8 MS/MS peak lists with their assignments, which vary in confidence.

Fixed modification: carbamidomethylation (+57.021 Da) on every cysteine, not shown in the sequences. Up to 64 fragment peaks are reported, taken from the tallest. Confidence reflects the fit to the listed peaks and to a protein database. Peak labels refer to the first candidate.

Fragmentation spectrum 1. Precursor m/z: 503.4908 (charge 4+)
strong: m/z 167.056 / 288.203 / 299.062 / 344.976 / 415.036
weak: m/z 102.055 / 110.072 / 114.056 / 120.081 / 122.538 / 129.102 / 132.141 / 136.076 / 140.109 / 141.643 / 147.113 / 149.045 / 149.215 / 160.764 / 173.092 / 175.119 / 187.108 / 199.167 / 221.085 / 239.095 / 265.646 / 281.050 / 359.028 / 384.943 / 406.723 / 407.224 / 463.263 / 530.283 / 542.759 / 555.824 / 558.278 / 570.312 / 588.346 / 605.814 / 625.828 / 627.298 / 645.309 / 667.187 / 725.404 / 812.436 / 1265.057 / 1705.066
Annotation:
y1	175.119
y2	288.203
y5	588.346
y6	725.404
y7	812.436
y7^2+	406.723
y8^2+	463.263
y10^2+	570.312
y11-H2O^2+	625.828
b5-H3PO4	558.278
b6-H3PO4	645.309
imm E	102.055
imm H	110.072
imm F	120.081
Peptide: RQGS[+79.9663]FSEDVISHKGDLR
Chance of being right: 80%
Other possibilities: RQGSFS[+79.9663]EDVISHKGDLR (prob. 20%)
Localization is not certain.

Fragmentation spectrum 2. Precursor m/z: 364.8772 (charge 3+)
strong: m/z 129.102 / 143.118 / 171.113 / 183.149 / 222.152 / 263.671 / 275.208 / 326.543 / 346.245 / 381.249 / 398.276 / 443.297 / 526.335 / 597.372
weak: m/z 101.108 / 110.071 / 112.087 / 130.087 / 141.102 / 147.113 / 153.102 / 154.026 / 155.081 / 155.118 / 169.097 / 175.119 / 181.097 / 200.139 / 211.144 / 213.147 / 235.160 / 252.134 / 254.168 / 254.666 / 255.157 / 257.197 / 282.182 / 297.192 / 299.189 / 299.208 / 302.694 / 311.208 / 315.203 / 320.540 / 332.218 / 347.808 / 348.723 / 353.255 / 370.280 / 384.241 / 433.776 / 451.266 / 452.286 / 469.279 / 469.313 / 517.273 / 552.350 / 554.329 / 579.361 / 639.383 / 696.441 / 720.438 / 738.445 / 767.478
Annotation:
y1	147.113
y2	275.208
y3	346.245
y4	443.297
y4^2+	222.152
b3	299.208
b4	398.276
b5	469.313
b5^2+	235.160
y1-H2O	129.102
y1-NH3	130.087
y2-H2O	257.197
y5-H3PO4	526.335
y5-H3PO4^2+	263.671
y6-H3PO4	597.372
y6-H3PO4^2+	299.189
y7-H3PO4	696.441
y7-H3PO4^2+	348.723
y8-H3PO4	767.478
y8-H3PO4^2+	384.241
y9-H3PO4^2+	433.776
b2-NH3	211.144
b3-NH3	282.182
b3-H2O^2+	141.102
b4-NH3	381.249
b5-NH3	452.286
b6-H3PO4	552.350
b8-H3PO4	720.438
a1	101.108
a4	370.280
p-H3PO4^3+	332.218
int(VA-CO)	143.118
int(PA)	169.097
int(VA)	171.113
int(AK)	200.139
int(PAK)	297.192
Peptide: KVAVAT[+79.9663]PAKK
Chance of being right: 99%

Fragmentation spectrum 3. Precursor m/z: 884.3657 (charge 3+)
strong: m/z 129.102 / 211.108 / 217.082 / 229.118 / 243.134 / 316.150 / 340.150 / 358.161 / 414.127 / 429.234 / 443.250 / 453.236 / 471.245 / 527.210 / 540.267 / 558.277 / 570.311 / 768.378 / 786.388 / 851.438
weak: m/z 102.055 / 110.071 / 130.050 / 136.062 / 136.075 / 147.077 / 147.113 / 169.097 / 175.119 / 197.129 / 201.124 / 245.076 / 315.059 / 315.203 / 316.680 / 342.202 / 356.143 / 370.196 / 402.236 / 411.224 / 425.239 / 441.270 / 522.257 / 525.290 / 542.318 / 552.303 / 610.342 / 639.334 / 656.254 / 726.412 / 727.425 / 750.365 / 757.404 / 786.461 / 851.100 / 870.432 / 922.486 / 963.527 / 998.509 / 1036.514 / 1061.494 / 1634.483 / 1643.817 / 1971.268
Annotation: no assignments
Peptide: unidentified

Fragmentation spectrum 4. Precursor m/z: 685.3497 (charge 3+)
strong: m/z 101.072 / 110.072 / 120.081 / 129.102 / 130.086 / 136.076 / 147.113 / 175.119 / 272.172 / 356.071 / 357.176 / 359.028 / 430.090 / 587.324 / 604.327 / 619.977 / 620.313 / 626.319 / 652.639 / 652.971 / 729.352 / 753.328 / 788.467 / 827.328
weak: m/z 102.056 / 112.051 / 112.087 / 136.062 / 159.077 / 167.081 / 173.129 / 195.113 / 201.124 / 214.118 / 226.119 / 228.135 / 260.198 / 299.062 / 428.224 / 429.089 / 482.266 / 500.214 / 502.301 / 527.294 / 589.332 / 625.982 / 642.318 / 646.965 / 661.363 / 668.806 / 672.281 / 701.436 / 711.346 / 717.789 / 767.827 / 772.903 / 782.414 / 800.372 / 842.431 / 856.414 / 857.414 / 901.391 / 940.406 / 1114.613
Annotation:
y1	175.119
y2	272.172
y7	827.328
y8	940.406
b7	701.436
b8	788.467
b11	1114.613
y4-H3PO4	428.224
y5-H3PO4	527.294
y6-H3PO4	642.318
y7-H3PO4	729.352
y8-H3PO4	842.431
int(PPPPI)	502.301
int(PPPPIS)	589.332
imm Q	101.072
imm R-NH3	112.087
Peptide: KAPPPPISPTQLSDVSS[+79.9663]PR
Chance of being right: 85%
Other possibilities: KAPPPPISPTQLSDVS[+79.9663]SPR (prob. 15%)
Localization is not certain.

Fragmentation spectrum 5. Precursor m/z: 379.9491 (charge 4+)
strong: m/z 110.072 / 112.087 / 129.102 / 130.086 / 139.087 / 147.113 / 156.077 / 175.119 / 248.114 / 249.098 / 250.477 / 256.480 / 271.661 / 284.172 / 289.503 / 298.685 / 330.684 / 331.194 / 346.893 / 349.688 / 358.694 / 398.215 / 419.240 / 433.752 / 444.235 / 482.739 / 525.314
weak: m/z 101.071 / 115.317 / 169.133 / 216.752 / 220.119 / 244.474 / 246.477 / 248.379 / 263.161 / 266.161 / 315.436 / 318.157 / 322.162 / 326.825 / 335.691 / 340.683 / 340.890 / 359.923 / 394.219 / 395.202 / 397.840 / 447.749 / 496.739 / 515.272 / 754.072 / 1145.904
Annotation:
y1	147.113
y2	284.172
y4	525.314
y4^2+	263.161
b4^2+	271.661
b8^2+	496.739
y1-H2O	129.102
y1-NH3	130.086
y2-H2O	266.161
y3-H2O	394.219
y3-NH3	395.202
b6-H3PO4^2+	349.688
b7-H3PO4^2+	398.215
b8-H3PO4^2+	447.749
imm Q	101.071
imm H	110.072
imm R-NH3	112.087
Peptide: RQTRSS[+79.9663]PVLQHK
Chance of being right: 75%
Other possibilities: RQTRS[+79.9663]SPVLQHK (prob. 20%)
Localization is not certain.

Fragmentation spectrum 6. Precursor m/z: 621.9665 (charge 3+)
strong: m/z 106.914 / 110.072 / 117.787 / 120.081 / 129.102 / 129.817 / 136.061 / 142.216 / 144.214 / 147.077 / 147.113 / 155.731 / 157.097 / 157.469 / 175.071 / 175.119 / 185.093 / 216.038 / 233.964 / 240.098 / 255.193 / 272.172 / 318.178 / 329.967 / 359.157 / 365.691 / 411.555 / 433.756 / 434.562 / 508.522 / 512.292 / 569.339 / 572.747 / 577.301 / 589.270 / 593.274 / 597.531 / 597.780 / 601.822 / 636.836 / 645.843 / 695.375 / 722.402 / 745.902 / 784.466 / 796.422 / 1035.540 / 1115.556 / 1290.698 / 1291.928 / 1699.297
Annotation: no assignments
Peptide: not identified

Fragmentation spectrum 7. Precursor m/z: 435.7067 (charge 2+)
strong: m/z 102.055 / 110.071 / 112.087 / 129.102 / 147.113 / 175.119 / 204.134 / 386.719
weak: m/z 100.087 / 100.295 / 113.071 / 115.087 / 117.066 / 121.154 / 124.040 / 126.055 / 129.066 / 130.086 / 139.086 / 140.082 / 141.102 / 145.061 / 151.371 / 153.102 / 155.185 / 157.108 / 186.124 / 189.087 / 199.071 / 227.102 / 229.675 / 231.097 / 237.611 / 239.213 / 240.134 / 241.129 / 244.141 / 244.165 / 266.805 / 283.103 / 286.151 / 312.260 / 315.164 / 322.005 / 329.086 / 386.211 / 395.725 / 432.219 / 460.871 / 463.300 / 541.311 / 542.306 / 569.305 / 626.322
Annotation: no assignments
Peptide: unidentified

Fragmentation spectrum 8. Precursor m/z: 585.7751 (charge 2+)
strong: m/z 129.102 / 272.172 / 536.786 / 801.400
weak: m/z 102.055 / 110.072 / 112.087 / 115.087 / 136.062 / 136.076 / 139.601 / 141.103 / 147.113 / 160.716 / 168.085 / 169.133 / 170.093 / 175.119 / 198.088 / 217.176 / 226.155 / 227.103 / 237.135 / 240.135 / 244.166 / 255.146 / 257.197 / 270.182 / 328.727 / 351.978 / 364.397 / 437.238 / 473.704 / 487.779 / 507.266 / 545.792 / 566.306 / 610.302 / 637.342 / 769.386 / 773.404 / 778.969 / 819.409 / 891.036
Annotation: no assignments
Peptide: unidentified

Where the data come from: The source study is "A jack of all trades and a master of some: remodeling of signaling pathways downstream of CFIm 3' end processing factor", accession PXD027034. The sample under study is from Homo sapiens. The instrument was Q Exactive HF.